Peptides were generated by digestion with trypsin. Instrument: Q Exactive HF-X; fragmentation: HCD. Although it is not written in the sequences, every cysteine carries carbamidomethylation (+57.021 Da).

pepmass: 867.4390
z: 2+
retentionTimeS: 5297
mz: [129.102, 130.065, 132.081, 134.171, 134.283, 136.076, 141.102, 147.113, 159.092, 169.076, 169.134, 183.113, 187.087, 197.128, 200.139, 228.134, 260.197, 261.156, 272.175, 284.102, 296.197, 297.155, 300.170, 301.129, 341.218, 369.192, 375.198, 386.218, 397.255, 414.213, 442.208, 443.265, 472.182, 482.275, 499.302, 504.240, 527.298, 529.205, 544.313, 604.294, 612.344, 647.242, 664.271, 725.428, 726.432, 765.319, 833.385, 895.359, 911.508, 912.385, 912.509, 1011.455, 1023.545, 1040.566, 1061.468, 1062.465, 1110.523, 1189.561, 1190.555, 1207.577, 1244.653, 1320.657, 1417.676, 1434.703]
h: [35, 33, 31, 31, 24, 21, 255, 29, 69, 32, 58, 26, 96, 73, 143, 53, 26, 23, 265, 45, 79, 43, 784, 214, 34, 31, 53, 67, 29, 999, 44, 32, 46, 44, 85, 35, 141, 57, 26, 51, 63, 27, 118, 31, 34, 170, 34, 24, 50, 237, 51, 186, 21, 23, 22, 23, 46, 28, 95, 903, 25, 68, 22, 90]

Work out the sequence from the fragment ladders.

For precursor m/z 867.4390 and charge 2+: neutral mass 1732.863 Da.

y ladder (C-terminus first), start = water + proton (19.018):
y1 147.113: +128.095 = K
y2 261.156: +114.043 = N
y3 375.198: +114.042 = N
y4 504.240: +129.042 = E
y5 664.271: +160.031 = C(+57.02)
y6 765.319: +101.048 = T
y7 912.385: +147.066 = F
y8 1011.455: +99.070 = V
y9 1110.523: +99.068 = V
y10 1207.577: +97.054 = P
y11 1320.657: +113.080 = L/I
y12 1434.703: +114.046 = N
Delta (MH+ - last y): 299.17 = maybe L/I + W; order not shown

With a proton (1.007) as the starting point, the b ladder from the N-terminus reads:
b2 300.170: +299.163 = maybe L/I + W; order not shown
b3 414.213: +114.043 = N
b4 527.298: +113.085 = L/I

Sequence with mass gaps: {299.163}NLPVVFTCENNK. L stands for leucine or isoleucine, which have the same mass.

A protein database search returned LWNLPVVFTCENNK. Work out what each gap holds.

299.163: LW, 299.163 by calculation
Whole peptide: calculated 1732.861 Da, measured 1732.863.

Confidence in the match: 99%
Fragment matches: 147.113: y1; 261.156: y2; 375.198: y3; 504.240: y4; 664.271: y5; 765.319: y6; 912.385: y7; 1011.455: y8; 1110.523: y9; 1207.577: y10; 604.294: y10++; 1320.657: y11; 1434.703: y12; 300.170: b2; 414.213: b3; 527.298: b4; 129.102: y1-H2O; 647.242: y5-NH3; 895.359: y7-NH3; 1189.561: y10-H2O; 1190.555: y10-NH3; 1417.676: y12-NH3; 272.175: a2; 386.218: a3; 499.302: a4; 169.134: int. PV-CO; 197.128: int. PV; 200.139: int. NL-CO; 228.134: int. NL; 296.197: int. PVV; 301.129: int. WN; 443.265: int. PVVF; 544.313: int. PVVFT; 159.092: imm(W)